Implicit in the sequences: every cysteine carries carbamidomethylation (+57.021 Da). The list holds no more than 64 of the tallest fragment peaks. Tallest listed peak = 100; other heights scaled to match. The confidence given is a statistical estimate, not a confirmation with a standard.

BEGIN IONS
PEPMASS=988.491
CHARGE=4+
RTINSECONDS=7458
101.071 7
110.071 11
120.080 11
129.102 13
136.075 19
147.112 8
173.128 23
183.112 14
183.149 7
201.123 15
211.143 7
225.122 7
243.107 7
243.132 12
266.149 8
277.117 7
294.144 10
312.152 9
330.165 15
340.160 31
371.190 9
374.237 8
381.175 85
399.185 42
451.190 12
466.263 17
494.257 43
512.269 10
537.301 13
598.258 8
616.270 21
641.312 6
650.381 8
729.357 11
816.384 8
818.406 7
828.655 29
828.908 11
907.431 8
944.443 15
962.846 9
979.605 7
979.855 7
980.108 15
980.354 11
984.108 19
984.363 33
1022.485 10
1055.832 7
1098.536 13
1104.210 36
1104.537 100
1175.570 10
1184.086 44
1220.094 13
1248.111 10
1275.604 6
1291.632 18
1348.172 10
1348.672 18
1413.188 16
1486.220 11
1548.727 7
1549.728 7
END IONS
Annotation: y(1) = 147.112 | y(3) = 374.237 | y(4) = 537.301 | y(5) = 650.381 | y(13) = 1548.727 | y(15)++ = 907.431 | y(20)++ = 1184.086 | y(22)++ = 1248.111 | y(23)++ = 1291.632 | y(24)++ = 1348.172 | y(26)++ = 1486.220 | y(30)+++ = 1104.210 | b(3) = 312.152 | b(4) = 399.185 | b(5) = 512.269 | b(6) = 641.312 | y(1)-H2O = 129.102 | y(20)-NH3++ = 1175.570 | b(3)-H2O = 294.144 | b(4)-H2O = 381.175 | b(5)-H2O = 494.257 | a(4) = 371.190 | SI-CO internal = 173.128 | SI-H2O internal = 183.112 | PL-CO internal = 183.149 | SI internal = 201.123 | PL internal = 211.143 | LE-H2O internal = 225.122 | GGQ internal = 243.107 | LE internal = 243.132 | FE internal = 277.117 | SLE internal = 330.165 | PGGQ internal = 340.160 | PGGQFE internal = 616.270 | Q immonium = 101.071 | H immonium = 110.071 | F immonium = 120.080 | Y immonium = 136.075 | y(30)+++ isotope = 1104.537 | y(24)++ isotope = 1348.672 | y(13) isotope = 1549.728
Assignment: [Gln->pyro-Glu]-QSISLEPGGQFELSGAPLETLHQTCAEVNSHLYQVK
Certainty: good
Lower-ranked matches: none in contention
Modified residues: cyclisation to pyroglutamate on the N-terminus
Matched intensity: 72%
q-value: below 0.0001

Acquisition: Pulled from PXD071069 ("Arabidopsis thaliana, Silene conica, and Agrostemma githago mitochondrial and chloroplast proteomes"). Sample conditions: organism: Arabidopsis thaliana; strain: Col-0; material: purified chloroplasts from rosette leaves; time: about 9 weeks after sowing; medium: potting mix, short day (10 h light); extract: PreOmics iST lysis, S-trap tryptic digest. The enzyme used for digestion was trypsin. Fragment spectra were generated by HCD and measured on Q Exactive HF.